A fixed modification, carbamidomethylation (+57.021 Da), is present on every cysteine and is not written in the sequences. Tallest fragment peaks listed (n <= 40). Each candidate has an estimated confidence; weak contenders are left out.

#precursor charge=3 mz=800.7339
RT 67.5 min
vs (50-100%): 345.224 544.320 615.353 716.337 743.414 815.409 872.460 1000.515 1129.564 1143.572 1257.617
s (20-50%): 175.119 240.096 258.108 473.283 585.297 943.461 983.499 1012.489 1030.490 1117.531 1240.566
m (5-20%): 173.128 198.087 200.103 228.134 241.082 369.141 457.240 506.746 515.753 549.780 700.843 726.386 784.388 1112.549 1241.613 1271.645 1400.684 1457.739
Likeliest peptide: KEQAQMVQSLQEQEQAAQGLR 0.99
Modifications: none | Formula: C98H166N32O36S | Monoisotopic mass: 2399.1863 Da | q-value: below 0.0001 | Neutral mass: 2399.180 Da | Stretches of unproven order: K1-A4, G19-L20
Marked peaks: y1 at 175.119; internal-QA at 200.103; internal-VQ at 228.134; internal-EQ-18 at 240.096; internal-EQ at 258.108; y3 at 345.224; b4 at 457.240; y4 at 473.283; b9-18^2 at 506.746; b9^2 at 515.753; y5 at 544.320; b5 at 585.297; y6 at 615.353; b12^2 at 700.843; b6 at 716.337; y7-17 at 726.386; y7 at 743.414; y14-18^2 at 784.388; b7 at 815.409; y8 at 872.460; b8 at 943.461; y9-17 at 983.499; y9 at 1000.515; b9-18 at 1012.489; b9 at 1030.490; y10 at 1129.564; b10 at 1143.572; y11 at 1257.617; b11 at 1271.645; b12 at 1400.684; y13 at 1457.739

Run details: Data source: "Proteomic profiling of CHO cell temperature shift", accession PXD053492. The sample was sourced from Cricetulus griseus. Sample conditions: strain: CHO-K1 (monoclonal antibody producing); material: cells; medium: SFM-II; treatment: temperature shift to 31 °C. Cleaved with trypsin. Peptides were fragmented with HCD and the spectra were recorded on Orbitrap Eclipse.